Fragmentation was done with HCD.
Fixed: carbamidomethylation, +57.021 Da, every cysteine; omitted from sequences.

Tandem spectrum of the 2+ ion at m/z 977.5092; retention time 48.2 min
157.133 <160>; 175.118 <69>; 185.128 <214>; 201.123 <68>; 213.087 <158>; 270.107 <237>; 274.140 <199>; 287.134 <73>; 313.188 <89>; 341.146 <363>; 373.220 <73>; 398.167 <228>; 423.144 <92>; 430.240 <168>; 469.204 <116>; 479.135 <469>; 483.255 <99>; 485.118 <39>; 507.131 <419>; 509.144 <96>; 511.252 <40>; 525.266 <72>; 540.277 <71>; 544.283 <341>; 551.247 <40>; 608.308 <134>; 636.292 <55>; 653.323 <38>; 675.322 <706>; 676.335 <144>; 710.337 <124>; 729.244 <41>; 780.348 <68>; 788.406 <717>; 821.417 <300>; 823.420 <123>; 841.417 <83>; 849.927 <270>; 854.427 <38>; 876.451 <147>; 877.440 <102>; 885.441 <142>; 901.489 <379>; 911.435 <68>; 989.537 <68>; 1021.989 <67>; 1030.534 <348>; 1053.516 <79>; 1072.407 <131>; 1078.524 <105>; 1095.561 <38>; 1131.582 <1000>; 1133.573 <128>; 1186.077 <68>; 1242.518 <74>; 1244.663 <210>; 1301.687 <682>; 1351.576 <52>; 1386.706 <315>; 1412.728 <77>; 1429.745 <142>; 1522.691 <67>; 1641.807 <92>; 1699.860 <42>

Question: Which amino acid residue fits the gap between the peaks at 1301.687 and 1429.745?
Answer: A residue mass of 128.059, that of glutamine (Q), matches the observed gap of 128.058.

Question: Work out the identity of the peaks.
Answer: 274.140 -> y3+ +PSA, 430.240 -> y4+ +R, 544.283 -> y5+ +N, 675.322 -> y6+ +M, 788.406 -> y7+ +L, 901.489 -> y8+ +I, 1030.534 -> y9+ +E, 1131.582 -> y10+ +T, 1244.663 -> y11+ +I, 1301.687 -> y12+ +G, 1429.745 -> y13+ +Q, 1641.807 -> y15+ +PD, 821.417 -> y15++, 849.927 -> y16++ +G, 885.441 -> y17++ +A, 185.128 -> b2+ +AL, 313.188 -> b4+ +AG, 525.266 -> b6+ +PD, 653.323 -> b7+ +Q, 710.337 -> b8+ +G, 823.420 -> b9+ +I, 1053.516 -> b11+ +TE, 1412.728 -> y13-NH3+, 841.417 -> y16-NH3++, 636.292 -> b7-NH3+, 157.133 -> a2+, 213.087 -> internal PD, 270.107 -> internal GPD, 341.146 -> internal PDQ, 398.167 -> internal GPDQ, 511.252 -> internal PDQGI

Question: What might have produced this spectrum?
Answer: ALAGPDQGITEILMNRPSA [almost certain]

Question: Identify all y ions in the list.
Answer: y3, y4, y5, y6, y7, y8, y9, y10, y11, y12, y13, y15, y16 and y17.

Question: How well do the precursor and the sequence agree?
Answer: The error is +2.5 ppm relative to the theoretical m/z of 977.5068.

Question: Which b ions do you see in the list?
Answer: b2, b4, b6, b7, b8, b9 and b11.